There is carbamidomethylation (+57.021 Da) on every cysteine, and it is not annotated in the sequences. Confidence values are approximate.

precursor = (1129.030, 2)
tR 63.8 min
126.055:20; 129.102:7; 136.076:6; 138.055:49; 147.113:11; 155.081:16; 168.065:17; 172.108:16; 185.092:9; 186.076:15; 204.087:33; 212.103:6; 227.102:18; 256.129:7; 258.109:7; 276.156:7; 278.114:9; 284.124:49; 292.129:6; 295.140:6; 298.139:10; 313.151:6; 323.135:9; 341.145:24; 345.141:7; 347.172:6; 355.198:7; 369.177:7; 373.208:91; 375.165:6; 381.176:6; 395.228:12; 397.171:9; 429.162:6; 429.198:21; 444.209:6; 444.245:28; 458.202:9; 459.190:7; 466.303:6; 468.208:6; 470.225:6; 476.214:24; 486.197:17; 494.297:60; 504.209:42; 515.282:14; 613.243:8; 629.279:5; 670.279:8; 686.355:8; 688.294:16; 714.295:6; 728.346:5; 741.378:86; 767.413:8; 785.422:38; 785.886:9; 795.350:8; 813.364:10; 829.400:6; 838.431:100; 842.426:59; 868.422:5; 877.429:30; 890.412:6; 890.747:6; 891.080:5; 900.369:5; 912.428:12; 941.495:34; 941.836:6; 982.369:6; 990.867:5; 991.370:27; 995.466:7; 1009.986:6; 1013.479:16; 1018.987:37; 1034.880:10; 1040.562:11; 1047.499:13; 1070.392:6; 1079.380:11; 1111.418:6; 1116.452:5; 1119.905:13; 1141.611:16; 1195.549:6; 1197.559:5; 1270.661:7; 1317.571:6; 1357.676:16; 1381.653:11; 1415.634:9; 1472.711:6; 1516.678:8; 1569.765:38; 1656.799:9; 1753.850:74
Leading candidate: YGPGEPSPDSETVVTPEAAPEK
Probability correct: 99%
Elemental formula: C98H149N23O38
Calculated mass: 2256.0434 Da
Cleavages seen: 19 of 21
Organism: Bos taurus
Measured neutral mass: 2256.045 Da
Residues whose order the peaks leave open: P3-G4, P16-E17
Labelled peaks:
m/z 373.208: y3
m/z 741.378: y7
m/z 1753.850: y17
m/z 842.426: y8
m/z 284.124: int PGE
m/z 504.209: b5
m/z 1569.765: y15
m/z 1018.987: y20 2+
m/z 941.495: y9
m/z 877.429: y17 2+
m/z 444.245: y4
m/z 476.214: a5
m/z 341.145: int GPGE
m/z 227.102: int EP
m/z 486.197: b5-H2O
m/z 1357.676: y13
m/z 1141.611: y11
m/z 688.294: b7
m/z 155.081: int GP
m/z 515.282: y5
m/z 1047.499: y21 2+
m/z 147.113: y1
m/z 1040.562: y10
m/z 298.139: int PEA
m/z 397.171: int PSPD
m/z 185.092: int PS
m/z 1656.799: y16
m/z 1415.634: b14
m/z 613.243: int PSPDSE
m/z 670.279: b7-H2O
m/z 1516.678: b15
m/z 369.177: int PEAA
m/z 1270.661: y12
m/z 129.102: y1-H2O
m/z 276.156: y2
m/z 355.198: y3-H2O
m/z 1472.711: y14
m/z 1009.986: y20-H2O 2+
m/z 429.162: int PDSE
m/z 212.103: int GPG
m/z 468.208: int PGEPS
m/z 136.076: immonium Y
m/z 347.172: a4
m/z 375.165: b4
m/z 381.176: int PGEP
m/z 728.346: y14-NH3 2+
m/z 868.422: y17-H2O 2+
m/z 1116.452: b11
m/z 629.279: int PDSETV
m/z 900.369: b9

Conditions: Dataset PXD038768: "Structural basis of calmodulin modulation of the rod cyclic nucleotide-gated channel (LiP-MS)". The biological material was derived from Bos taurus. Conditions of this sample: material: rod outer segment membranes. Proteins were proteolysed with trypsin. Acquired on Orbitrap Exploris 480 with HCD.